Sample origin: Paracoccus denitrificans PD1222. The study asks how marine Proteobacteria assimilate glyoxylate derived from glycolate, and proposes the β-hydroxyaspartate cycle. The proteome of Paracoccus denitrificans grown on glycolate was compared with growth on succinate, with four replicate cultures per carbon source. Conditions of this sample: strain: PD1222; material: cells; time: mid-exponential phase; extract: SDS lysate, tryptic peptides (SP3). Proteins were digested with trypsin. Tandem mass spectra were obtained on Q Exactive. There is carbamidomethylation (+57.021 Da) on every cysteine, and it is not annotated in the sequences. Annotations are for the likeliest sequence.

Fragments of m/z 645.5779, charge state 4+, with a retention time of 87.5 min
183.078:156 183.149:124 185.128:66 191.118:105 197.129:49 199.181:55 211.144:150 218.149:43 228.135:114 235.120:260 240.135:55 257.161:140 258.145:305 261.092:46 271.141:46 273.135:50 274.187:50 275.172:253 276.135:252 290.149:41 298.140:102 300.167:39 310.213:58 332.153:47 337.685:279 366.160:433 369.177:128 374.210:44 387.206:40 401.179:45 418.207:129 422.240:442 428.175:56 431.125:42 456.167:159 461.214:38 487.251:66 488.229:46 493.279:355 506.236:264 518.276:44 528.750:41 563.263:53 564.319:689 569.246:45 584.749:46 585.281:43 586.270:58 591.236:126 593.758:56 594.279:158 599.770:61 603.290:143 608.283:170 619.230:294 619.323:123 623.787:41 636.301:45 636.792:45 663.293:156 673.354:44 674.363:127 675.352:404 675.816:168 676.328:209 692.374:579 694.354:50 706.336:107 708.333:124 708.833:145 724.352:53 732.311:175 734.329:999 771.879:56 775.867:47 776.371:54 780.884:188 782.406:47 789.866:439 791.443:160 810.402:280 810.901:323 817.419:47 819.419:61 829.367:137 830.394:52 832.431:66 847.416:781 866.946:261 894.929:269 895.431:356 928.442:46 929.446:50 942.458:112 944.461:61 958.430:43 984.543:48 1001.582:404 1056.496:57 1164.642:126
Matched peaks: y2 275.172, y3 422.240, y4 493.279, y5 564.319, y6 692.374, y7 791.443, y9 1001.582, y10 1164.642, y14++ 810.402, y15++ 866.946, b3 366.160, b6 663.293, b6++ 332.153, b7 734.329, b8 847.416, b13++ 708.333, b14++ 789.866, b16++ 894.929, b17++ 944.461, y2-H2O 257.161, y2-NH3 258.145, y6-NH3 675.352, y9-NH3 984.543, a7 706.336, a8 819.419, int. PL-CO 183.149, int. AI 185.128, int. PL 211.144, int. VQ 228.135, int. PH 235.120, int. QAA 271.141, int. FQ 276.135, int. AAF 290.149, int. PEA 298.140, int. PLV 310.213, int. PEAA 369.177, int. YPL 374.210, int. QAAF 418.207, int. GCTH 456.167, int. PHPE 461.214, int. PHPEAA 603.290, b13++ isotope 708.833, y14++ isotope 810.901, b16++ isotope 895.431
Best hit: MPHPEAAILGCTHYPLVQAAFQK - almost certain, 99%
Formula: C117H179N31O31S2 | Calculated monoisotopic mass: 2578.2825 Da | Mass error: +0.0 ppm | Cleavages seen: 13 of 22 | Protein: Glutamate racemase (murI, A1B945) | Location: 184-206 | Organism: Paracoccus denitrificans | Measured neutral mass: 2578.282 Da | Stretches of unproven order: M1-H3, P4-A6, G10-H13, P15-L16, Q22-K23